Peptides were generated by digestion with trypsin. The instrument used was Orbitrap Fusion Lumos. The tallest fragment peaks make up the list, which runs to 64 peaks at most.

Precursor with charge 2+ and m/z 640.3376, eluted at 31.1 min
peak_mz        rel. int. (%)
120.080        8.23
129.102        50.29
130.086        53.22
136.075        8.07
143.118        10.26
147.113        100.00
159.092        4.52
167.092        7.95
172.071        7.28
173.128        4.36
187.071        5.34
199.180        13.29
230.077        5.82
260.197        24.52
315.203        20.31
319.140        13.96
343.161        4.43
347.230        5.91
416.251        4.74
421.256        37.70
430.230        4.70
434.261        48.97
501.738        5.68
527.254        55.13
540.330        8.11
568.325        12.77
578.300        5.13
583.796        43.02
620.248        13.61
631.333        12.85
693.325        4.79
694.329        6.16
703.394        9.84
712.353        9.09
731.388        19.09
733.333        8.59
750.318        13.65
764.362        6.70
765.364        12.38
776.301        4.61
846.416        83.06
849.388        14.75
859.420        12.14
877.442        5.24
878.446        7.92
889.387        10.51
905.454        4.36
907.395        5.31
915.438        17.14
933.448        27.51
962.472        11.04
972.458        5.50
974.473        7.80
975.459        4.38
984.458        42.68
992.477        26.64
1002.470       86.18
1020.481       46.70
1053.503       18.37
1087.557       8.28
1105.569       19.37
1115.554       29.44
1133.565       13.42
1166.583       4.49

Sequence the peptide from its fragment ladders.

Precursor (2+) at m/z 640.3376: neutral mass 1278.661 Da.

y ladder (C-terminus first), start = water + proton (19.018):
y1 147.113: +128.095 = K
y2 260.197: +113.084 = L/I
y3 347.230: +87.033 = S
y4 434.261: +87.031 = S
y6 712.353: +278.092 = a gap (could be D + Y, or F + M, or M + M(+15.99), in either order)
y7 859.420: +147.067 = F
y8 1053.503: +194.083 = H(+57.02)
y9 1166.583: +113.080 = L/I
MH+ exceeds the last y ion by 113.08, corresponding to L/I

b series, reading in from the N-terminus, initial value a proton (1.007):
b ion 421.256: +420.249 = an open gap
b ion 568.325: +147.069 = F
b ion 731.388: +163.063 = Y
b ion 846.416: +115.028 = D
b ion 933.448: +87.032 = S
b ion 1020.481: +87.033 = S
b ion 1133.565: +113.084 = L/I
Whole peptide (MH+, less water) minus the last b ion: 128.09 = K

Match: LLH[+57.0215]FYDSSIK, calculated mass 1278.661 Da. The ladders do not distinguish L from I.

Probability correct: 90%
Peak identities: 120.08 imm F, 129.10 y1-H2O+, 130.09 y1-NH3+, 136.08 imm Y, 147.11 y1+, 199.18 a2+, 260.20 y2+, 347.23 y3+, 416.25 y4-H2O+, 421.26 b3+, 434.26 y4+, 501.74 b8-H2O++, 527.25 y8++, 540.33 a4+, 568.33 b4+, 583.80 y9++, 620.25 internal H[+57.0215]FYD, 631.33 parent-H2O++, 703.39 a5+, 712.35 y6+, 731.39 b5+, 846.42 b6+, 859.42 y7+, 905.45 a7+, 915.44 b7-H2O+, 933.45 b7+, 1002.47 b8-H2O+, 1020.48 b8+, 1053.50 y8+, 1105.57 a9+, 1115.55 b9-H2O+, 1133.57 b9+, 1166.58 y9+